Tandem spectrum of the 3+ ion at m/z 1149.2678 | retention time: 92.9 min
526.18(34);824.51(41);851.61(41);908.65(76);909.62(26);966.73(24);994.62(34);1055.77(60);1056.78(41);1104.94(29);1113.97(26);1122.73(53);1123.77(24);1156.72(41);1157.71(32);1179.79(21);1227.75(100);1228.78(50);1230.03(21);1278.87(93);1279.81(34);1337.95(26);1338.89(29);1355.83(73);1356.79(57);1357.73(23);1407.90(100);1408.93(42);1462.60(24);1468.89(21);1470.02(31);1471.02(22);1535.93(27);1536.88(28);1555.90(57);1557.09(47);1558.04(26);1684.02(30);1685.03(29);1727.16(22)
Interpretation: [Gln->pyro-Glu]-QREELGQGLQGVEQKVQSLQATFGTFESLVR
Conf.: strong
PTMs: cyclisation to pyroglutamate on the N-terminus | Formula: C150H241N43O50 | Calculated mass: 3444.7637 Da | Explained intensity: 82% | Cleavages seen: 16 of 30 | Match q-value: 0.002 | Protein: Cytoskeleton-associated protein 4 (JEQ12_014754, A0A836AKH0) | Protein positions: 141-171 | Taxon: Ovis aries | Neutral mass: 3444.782 Da
Annotated peaks: b13 at 1407.90; y11 at 1227.75; b12 at 1278.87; y8 at 908.65; y12 at 1355.83; y9 at 1055.77; y12 M+1 at 1356.79; y14 at 1555.90; b10 at 1122.73; y11 M+1 at 1228.78; y14 M+1 at 1557.09; b13 M+1 at 1408.93; y7 at 851.61; b7 at 824.51; y10 at 1156.72; y9 M+1 at 1056.78; b12 M+1 at 1279.81; b9 at 994.62; y10 M+1 at 1157.71; y15 at 1684.02; y15 M+1 at 1685.03; y12-NH3 at 1338.89; b14 M+1 at 1536.88; b14 at 1535.93; y8 M+1 at 909.62; b10 M+1 at 1123.77; a9 at 966.73; b11 at 1179.79; y13 at 1468.89

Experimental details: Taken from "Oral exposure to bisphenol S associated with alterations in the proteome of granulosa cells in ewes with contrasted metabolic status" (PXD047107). Species: Ovis aries. Conditions of this sample: strain: Ile-de-France; material: granulosa cells from preovulatory follicles; fraction: gel band 1. Protein digestion was performed with trypsin. Source instrument: LTQ Orbitrap Velos. The fragment scans are low resolution (about ±0.5 m/z).